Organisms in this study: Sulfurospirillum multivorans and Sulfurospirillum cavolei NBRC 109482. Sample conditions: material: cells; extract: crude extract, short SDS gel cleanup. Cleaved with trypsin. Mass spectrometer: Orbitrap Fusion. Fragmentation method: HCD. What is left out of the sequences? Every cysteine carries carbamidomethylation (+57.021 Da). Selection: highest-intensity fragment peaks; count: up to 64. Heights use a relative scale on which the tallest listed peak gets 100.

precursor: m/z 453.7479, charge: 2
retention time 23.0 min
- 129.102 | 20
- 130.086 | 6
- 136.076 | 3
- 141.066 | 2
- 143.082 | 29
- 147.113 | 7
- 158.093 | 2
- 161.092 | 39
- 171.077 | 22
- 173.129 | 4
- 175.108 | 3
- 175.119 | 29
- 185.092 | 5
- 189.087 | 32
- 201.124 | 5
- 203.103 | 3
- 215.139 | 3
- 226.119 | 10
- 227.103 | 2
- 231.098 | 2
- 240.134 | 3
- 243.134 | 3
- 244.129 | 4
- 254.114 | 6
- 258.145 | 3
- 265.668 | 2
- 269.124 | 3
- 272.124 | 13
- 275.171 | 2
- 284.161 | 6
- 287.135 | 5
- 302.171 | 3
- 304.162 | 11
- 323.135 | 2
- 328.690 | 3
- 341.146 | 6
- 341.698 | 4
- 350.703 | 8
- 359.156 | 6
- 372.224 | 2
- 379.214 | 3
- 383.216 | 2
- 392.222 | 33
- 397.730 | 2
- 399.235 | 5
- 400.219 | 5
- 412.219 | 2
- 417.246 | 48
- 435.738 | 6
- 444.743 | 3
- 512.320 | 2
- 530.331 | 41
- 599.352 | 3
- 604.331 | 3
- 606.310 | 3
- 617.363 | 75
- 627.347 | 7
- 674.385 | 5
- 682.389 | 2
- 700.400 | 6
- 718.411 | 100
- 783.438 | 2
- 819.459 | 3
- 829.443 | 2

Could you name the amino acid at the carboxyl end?
Arginine, R.

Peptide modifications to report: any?
No, none.

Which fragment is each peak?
{"y1": 175.119, "y2": 304.162, "y3": 417.246, "y4": 530.331, "y4²⁺": 265.668, "y5": 617.363, "y6": 718.411, "y7": 819.459, "b2": 189.087, "y1-NH3": 158.093, "y2-NH3": 287.135, "y3-H2O": 399.235, "y3-NH3": 400.219, "y4-H2O": 512.320, "y5-H2O": 599.352, "y6-H2O": 700.400, "y6-H2O²⁺": 350.703, "b2-H2O": 171.077, "b3-H2O": 272.124, "b4-H2O": 359.156, "a2": 161.092, "parent-H2O²⁺": 444.743, "internal SI-CO": 173.129, "internal TT-CO": 175.108, "internal TT-H2O": 185.092, "internal SI": 201.124, "internal TT": 203.103, "internal IE-CO": 215.139, "internal IE": 243.134, "internal TSI-H2O": 284.161, "internal TSI": 302.171}

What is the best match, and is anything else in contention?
{"STTSIIER": "secure, 99%"}

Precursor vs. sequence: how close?
The computed m/z is 453.7482; the error is therefore -0.6 ppm.